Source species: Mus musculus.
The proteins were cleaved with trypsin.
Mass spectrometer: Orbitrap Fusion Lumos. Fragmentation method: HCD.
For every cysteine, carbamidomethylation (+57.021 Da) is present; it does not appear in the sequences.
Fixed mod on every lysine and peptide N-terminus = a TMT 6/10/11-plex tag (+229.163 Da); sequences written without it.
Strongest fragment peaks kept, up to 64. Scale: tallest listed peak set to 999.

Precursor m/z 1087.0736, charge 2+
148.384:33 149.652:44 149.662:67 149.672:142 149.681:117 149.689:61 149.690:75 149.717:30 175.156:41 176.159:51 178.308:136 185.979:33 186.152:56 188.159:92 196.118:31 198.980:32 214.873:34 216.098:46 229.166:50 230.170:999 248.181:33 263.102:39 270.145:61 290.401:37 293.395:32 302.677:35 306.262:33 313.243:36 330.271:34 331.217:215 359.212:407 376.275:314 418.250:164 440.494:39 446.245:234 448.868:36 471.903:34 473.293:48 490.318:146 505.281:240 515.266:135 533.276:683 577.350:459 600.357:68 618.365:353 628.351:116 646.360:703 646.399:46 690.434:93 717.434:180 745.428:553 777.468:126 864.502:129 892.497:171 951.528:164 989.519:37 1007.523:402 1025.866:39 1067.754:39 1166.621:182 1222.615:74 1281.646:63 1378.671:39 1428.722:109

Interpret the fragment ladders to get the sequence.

The precursor sits at m/z 1087.0736 with charge 2+, so the neutral mass is 2172.133 Da.

y ladder, starting at 19.018 for water plus a proton, read from the C-terminus:
y1 376.275: +357.257 = K(+229.16)
y2 490.318: +114.043 = N
y3 577.350: +87.032 = S
y4 690.434: +113.084 = L/I
y5 777.468: +87.034 = S
y6 864.502: +87.034 = S
y7 951.528: +87.026 = S
y9 1166.621: +215.093 = a mass that would fit N + T, or Q + S
y10 1281.646: +115.025 = D
y11 1428.722: +147.076 = F
Mass difference, last y ion to MH+: 744.42 = a gap, not read here

We read the b series from the N-terminus, starting from a proton (1.007):
b1 359.212: +358.205 = E with the terminal +229.16
b2 446.245: +87.033 = S
b3 533.276: +87.031 = S
b4 646.360: +113.084 = L/I
b5 745.428: +99.068 = V
b6 892.497: +147.069 = F
b7 1007.523: +115.026 = D
b9 1222.615: +215.092 = a mass that would fit N + T, or Q + S

Sequence with mass gaps: ESSLVFD[215.092 Da]SSSLSNK. L is written for L/I.

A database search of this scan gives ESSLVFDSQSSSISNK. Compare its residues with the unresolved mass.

The gap of 215.092 is SQ, calculated 215.091.
Total: 2172.132 Da calculated, 2172.133 Da from the precursor.

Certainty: 99%
Peak labels:
m/z 376.28: y1+
m/z 490.32: y2+
m/z 577.35: y3+
m/z 690.43: y4+
m/z 777.47: y5+
m/z 864.50: y6+
m/z 951.53: y7+
m/z 1166.62: y9+
m/z 1281.65: y10+
m/z 1428.72: y11+
m/z 359.21: b1+
m/z 446.25: b2+
m/z 533.28: b3+
m/z 646.36: b4+
m/z 745.43: b5+
m/z 892.50: b6+
m/z 1007.52: b7+
m/z 1222.62: b9+
m/z 473.29: y2-NH3+
m/z 515.27: b3-H2O+
m/z 628.35: b4-H2O+
m/z 989.52: b7-H2O+
m/z 1378.67: b11-H2O+
m/z 331.22: a1+
m/z 418.25: a2+
m/z 505.28: a3+
m/z 618.37: a4+
m/z 717.43: a5+
m/z 216.10: internal-SQ
m/z 263.10: internal-FD
m/z 230.17: tag ion